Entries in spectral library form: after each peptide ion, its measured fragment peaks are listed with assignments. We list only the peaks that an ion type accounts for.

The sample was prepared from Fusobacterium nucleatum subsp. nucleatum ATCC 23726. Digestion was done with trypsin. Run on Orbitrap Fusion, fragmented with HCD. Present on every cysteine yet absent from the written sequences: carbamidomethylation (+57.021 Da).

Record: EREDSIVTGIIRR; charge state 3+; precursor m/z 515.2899
mz=173.128 I=10 assignment=int. SI-CO
mz=175.118 I=85 assignment=y1
mz=199.180 I=48 assignment=int. II-CO
mz=201.122 I=15 assignment=int. SI
mz=227.175 I=13 assignment=int. II
mz=245.075 I=10 assignment=int. ED
mz=269.127 I=11 assignment=b2-NH3
mz=286.145 I=19 assignment=b2
mz=307.707 I=17 assignment=y5++
mz=358.232 I=32 assignment=y6++
mz=407.767 I=23 assignment=y7++
mz=427.279 I=12 assignment=y3-NH3
mz=444.303 I=15 assignment=y3
mz=465.733 I=8 assignment=b8++
mz=472.276 I=64 assignment=y12+++
mz=507.826 I=50 assignment=y9++
mz=509.288 I=100 assignment=parent-H2O+++
mz=530.222 I=29 assignment=b4
mz=565.337 I=24 assignment=y10++
mz=597.385 I=34 assignment=y5-NH3
mz=599.247 I=16 assignment=b5-H2O
mz=614.402 I=26 assignment=y5
mz=617.254 I=65 assignment=b5
mz=620.852 I=13 assignment=y11-H2O++
mz=621.351 I=14 assignment=y11-NH3++
mz=629.858 I=38 assignment=y11++
mz=685.371 I=28 assignment=b12++
mz=698.428 I=61 assignment=y6-NH3
mz=702.342 I=26 assignment=a6
mz=712.326 I=20 assignment=b6-H2O
mz=715.454 I=38 assignment=y6
mz=730.337 I=97 assignment=b6
mz=797.492 I=17 assignment=y7-NH3
mz=801.406 I=12 assignment=a7
mz=829.404 I=27 assignment=b7
mz=987.473 I=17 assignment=b9
Estimated probability: 99%